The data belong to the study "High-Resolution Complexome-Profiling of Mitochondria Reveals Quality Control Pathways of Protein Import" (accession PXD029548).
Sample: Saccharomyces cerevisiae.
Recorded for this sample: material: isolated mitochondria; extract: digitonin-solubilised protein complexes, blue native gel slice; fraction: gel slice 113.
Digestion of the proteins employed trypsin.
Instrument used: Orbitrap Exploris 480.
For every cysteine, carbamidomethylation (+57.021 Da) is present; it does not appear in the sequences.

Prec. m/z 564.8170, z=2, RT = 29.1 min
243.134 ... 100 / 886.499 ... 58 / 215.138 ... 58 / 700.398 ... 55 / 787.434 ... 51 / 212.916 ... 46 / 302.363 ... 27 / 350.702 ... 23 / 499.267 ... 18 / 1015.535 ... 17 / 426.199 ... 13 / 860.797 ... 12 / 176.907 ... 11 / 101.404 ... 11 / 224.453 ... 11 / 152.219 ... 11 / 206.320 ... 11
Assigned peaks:
700.398: y6
350.702: y6 2+
787.434: y7 +S
886.499: y8 +V
1015.535: y9 +E
243.134: b2 +IE
499.267: y9-H2O 2+
215.138: a2
426.199: internal-PEAQ
Likeliest peptide: IEVSPEAQKK
Match confidence: probable
Chemical formula: C49H85N13O17
Calculated mass: 1127.6186 Da
Share of listed intensity explained: 74%
Backbone bonds with an ion: 4 of 9
Source protein: C-1-tetrahydrofolate synthase, mitochondrial (MIS1, P09440)
Protein's organism: Saccharomyces cerevisiae
Observed mass: 1127.619 Da